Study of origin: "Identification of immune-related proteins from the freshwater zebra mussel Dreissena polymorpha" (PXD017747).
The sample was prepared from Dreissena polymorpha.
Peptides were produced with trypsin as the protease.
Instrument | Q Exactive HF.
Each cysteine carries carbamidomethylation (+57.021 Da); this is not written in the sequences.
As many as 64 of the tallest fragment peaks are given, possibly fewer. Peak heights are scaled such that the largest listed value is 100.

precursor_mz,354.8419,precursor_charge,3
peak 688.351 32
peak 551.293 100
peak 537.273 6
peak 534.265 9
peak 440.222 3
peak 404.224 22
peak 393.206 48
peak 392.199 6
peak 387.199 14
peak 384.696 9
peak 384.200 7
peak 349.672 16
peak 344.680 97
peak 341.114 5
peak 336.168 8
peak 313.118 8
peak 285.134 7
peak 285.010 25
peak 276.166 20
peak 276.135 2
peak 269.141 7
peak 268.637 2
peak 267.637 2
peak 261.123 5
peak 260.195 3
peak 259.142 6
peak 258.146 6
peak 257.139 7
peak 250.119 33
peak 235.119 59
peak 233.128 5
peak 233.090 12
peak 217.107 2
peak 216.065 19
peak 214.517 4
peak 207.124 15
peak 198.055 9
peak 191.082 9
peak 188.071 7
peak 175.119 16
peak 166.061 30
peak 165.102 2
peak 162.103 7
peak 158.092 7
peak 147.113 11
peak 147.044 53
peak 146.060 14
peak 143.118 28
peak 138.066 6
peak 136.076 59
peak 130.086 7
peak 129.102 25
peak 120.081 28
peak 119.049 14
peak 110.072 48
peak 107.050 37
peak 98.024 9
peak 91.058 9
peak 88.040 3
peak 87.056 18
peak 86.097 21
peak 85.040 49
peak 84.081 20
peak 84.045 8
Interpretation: NYPHFQTR
Confidence: very strong
Mods: none
Chemical formula: C48H67N15O13
Calculated monoisotopic mass: 1061.5043 Da
Mass error: -0.4 ppm
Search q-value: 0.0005
Species: Dreissena polymorpha
Neutral mass: 1061.504 Da
Order not fixed by the main ion series: N1-Y2
Fragment annotation: y1 +R 175.119, y2 +T 276.166, y3 +Q 404.224, y4 +F 551.293, y5 +H 688.351, y5^2 344.680, y6^2 +P 393.206, y1-NH3 158.092, y2-NH3 259.142, y3-NH3 387.199, y4-NH3 534.265, y4-NH3^2 267.637, y5-NH3^2 336.168, y6-H2O^2 384.200, y6-NH3^2 384.696, a1 87.056, a2 250.119, PH-CO internal 207.124, YP-CO internal 233.128, PH internal 235.119, HF-CO internal 257.139, YP internal 261.123, FQ internal 276.135, HF internal 285.134, immonium Q-NH3 84.045, immonium H 110.072, immonium F 120.081, immonium Y 136.076